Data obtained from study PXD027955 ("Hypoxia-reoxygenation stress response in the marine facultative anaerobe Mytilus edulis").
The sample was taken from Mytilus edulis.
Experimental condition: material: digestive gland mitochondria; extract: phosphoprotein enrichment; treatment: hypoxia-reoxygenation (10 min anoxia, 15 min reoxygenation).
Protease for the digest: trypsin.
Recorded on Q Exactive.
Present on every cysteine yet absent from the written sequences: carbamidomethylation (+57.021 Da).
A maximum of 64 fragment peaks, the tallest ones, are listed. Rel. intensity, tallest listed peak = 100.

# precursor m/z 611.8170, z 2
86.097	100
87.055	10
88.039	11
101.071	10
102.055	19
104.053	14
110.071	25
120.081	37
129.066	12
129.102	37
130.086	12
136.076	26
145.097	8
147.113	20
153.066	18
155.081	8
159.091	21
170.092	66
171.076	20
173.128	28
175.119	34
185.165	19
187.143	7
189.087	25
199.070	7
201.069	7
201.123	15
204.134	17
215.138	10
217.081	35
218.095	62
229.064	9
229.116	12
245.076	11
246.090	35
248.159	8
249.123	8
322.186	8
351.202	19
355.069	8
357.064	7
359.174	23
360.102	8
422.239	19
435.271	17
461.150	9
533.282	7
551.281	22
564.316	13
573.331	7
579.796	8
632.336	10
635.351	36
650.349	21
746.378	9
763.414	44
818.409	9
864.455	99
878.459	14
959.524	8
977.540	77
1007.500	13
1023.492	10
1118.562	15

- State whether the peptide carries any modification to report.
  No, nothing to report.

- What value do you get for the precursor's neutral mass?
  1221.619 Da [(m/z − 1.00728) × 2].

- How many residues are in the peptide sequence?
  Peptide length = 10 residues.

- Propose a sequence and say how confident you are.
  NMLTQAELFR
Confidence: 99%
Alternatives: none in contention

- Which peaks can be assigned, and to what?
  86.097 (immonium L/I) | 87.055 (a(1)) | 101.071 (immonium Q) | 102.055 (immonium E) | 104.053 (immonium M) | 120.081 (immonium F) | 175.119 (y(1)) | 187.143 (int. LT-CO) | 215.138 (int. LT) | 218.095 (a(2)) | 229.064 (b(2)-NH3) | 246.090 (b(2)) | 322.186 (y(2)) | 359.174 (b(3)) | 435.271 (y(3)) | 564.316 (y(4)) | 635.351 (y(5)) | 746.378 (y(6)-NH3) | 763.414 (y(6)) | 864.455 (y(7)) | 959.524 (y(8)-H2O) | 977.540 (y(8))
Probable second peptide in the scan: TDEDLVEAFGK [z=2] - 147.113 (y(1)) | 204.134 (y(2)) | 217.081 (b(2)) | 351.202 (y(3)) | 422.239 (y(4)) | 461.150 (b(4)) | 551.281 (y(5)) | 650.349 (y(6)) | 878.459 (y(8)) | 1007.500 (y(9))